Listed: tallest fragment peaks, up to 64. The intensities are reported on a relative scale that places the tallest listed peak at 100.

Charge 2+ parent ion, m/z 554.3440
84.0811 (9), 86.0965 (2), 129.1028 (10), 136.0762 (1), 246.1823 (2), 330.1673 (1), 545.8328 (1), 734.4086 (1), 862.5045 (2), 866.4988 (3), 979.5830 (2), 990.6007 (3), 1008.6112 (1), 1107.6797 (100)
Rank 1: KLTDLYKKV
Confidence: 0.90
Alternatives: none
PTMs: none | Calculated monoisotopic mass: 1106.6699 Da | Intensity explained: 91% | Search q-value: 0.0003 | Protein match: Cryptochrome-1 (CRY1, Q16526) | Species: Homo sapiens | Order not fixed by the main ion series: T3-Y6
Annotated peaks:
* 1107.6797 = precursor
* 84.0811 = immonium K-NH3
* 990.6007 = b8
* 866.4988 = y7
* 862.5045 = b7
* 86.0965 = immonium L/I
* 979.5830 = y8
* 246.1823 = y2
* 545.8328 = precursor-NH3++
* 734.4086 = b6
* 136.0762 = immonium Y

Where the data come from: Taxonomy: Homo sapiens. The peptides were analyzed without enzymatic digestion. Mass spectrometer used: Orbitrap Fusion.